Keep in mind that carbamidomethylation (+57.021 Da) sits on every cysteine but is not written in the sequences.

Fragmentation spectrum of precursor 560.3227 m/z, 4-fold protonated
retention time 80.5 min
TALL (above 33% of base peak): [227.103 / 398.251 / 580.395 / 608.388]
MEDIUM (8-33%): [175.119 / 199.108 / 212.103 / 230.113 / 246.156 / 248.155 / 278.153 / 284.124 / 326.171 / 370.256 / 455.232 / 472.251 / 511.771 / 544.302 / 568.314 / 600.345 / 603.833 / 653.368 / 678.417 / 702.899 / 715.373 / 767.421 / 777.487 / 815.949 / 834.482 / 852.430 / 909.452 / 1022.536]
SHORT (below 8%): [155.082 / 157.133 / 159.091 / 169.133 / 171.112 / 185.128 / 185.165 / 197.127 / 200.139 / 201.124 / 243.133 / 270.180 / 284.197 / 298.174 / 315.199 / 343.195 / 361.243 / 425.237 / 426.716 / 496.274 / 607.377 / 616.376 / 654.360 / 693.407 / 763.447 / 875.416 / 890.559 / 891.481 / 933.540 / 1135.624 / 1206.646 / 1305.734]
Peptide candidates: {"RGALPLPEVVALLGHDKPEAR": "99%"}
Formula: C100H168N30O28 | Error: -1.2 ppm | Share of listed intensity explained: 78% | Bonds covered: 16 of 20 | Protein: WD domain G-beta repeat/PBS lyase HEAT-like repeat protein (MXAN_0142, Q1DFZ8) | Taxon: Myxococcus xanthus | Precursor neutral mass: 2237.262 Da | Residues the ladder does not order: R1-L4, P18-E19
Peak identities: 157.133 internal-AL-CO; 171.112 internal-VA; 175.119 y(1); 185.128 internal-AL; 199.108 internal-PE-CO; 227.103 internal-PE; 246.156 y(2); 248.155 b(5)^2; 270.180 internal-VVA; 284.197 internal-VAL; 326.171 internal-PEV; 370.256 a(4); 398.251 b(4); 425.237 internal-PEVV; 426.716 y(7)^2; 455.232 y(8)^2; 472.251 y(4); 496.274 internal-PEVVA; 511.771 y(9)^2; 544.302 y(15)^3; 568.314 y(10)^2; 580.395 a(6); 600.345 y(5); 603.833 y(11)^2; 608.388 b(6); 653.368 y(12)^2; 702.899 y(13)^2; 715.373 y(6); 767.421 y(14)^2; 815.949 y(15)^2; 834.482 b(8); 852.430 y(7); 909.452 y(8); 1022.536 y(9); 1135.624 y(10); 1305.734 y(12)

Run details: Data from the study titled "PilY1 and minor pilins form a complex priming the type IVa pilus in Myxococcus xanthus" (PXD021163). Taxonomy: Myxococcus xanthus DK 1622. Recorded for this sample: strain: DK1622 derivative. Protein digestion was performed with trypsin. MS used: Q Exactive.